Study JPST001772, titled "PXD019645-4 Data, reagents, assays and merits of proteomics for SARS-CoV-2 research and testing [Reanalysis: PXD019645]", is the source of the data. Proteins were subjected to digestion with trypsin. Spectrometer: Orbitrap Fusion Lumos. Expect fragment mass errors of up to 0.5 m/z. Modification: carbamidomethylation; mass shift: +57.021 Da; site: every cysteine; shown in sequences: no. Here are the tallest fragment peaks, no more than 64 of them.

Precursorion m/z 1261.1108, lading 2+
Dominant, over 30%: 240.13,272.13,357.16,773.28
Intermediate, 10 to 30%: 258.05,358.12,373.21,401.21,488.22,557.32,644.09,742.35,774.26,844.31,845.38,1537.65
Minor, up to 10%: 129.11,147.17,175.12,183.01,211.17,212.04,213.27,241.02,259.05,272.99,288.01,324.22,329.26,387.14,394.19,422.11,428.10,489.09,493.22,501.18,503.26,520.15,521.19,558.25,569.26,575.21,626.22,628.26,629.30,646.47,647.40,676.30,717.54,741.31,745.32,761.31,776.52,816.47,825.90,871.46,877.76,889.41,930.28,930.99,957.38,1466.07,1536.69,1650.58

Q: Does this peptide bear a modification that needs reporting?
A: Yes, it bears acetylation on the N-terminus.

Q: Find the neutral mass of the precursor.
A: A neutral mass of 2520.207 Da follows from (m/z − 1.00728) × 2.

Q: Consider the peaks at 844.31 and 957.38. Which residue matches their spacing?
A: Gap of 113.07 observed, consistent with residue mass 113.08 for leucine or isoleucine (L/I).

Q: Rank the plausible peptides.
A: (ac)-SQVMSSPLLAGGHAVSLAPCDEPR
Confidence: confident, 99%
Close rivals: n/a

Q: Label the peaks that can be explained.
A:
mz,ion
357.16,b3
240.13,b2-H2O
773.28,y6
272.13,y2
401.21,y3
488.22,b4
258.05,b2
844.31,y7
774.26,y6 M+1
644.09,b6-H2O
557.32,b5-H2O
845.38,y7 M+1
358.12,b3 M+1
742.35,b7-NH3
489.09,b4 M+1
741.31,b7-H2O
329.26,a3
575.21,b5
175.12,y1
816.47,y16-H2O²⁺
957.38,y8
1536.69,y15